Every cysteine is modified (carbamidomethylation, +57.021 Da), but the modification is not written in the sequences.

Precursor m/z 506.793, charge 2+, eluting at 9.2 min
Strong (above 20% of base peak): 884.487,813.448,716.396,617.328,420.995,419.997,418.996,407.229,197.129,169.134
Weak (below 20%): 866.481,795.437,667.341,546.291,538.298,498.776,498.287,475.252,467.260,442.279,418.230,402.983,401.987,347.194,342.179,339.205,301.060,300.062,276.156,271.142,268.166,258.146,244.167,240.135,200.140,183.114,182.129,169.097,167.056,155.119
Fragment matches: y2 = 276.156, y3 = 347.194, y4 = 418.230, y5 = 475.252, y6 = 546.291, y7 = 617.328, y8 = 716.396, y9 = 813.448, y9++ = 407.229, y10 = 884.487, b2 = 200.140, b10 = 866.481, y2-H2O = 258.146, y9-H2O = 795.437, b2-H2O = 182.129, b2-NH3 = 183.114, precursor-NH3++ = 498.287, int. AP = 169.097, int. PV-CO = 169.134, int. PV = 197.129, int. APV = 268.166, int. AAGA = 271.142, int. APVA = 339.205, int. PVAAGA = 467.260
ID: KAPVAAGAAEK (high, 99%)
Mods: none | Chemical formula: C44H77N13O14 | Calculated mass: 1011.5713 Da | Share of listed intensity explained: 75% | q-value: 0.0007 | Protein: Histone H2B (H2b, A2IBL2) | Position in protein: 18-28

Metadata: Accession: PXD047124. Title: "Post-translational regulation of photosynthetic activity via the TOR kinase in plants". In terms of species, the sample is from Nicotiana benthamiana. Conditions of this sample: material: leaf; treatment: vehicle (DMSO). Digestion protease: trypsin. Precursors were fragmented using HCD; instrument: Q Exactive.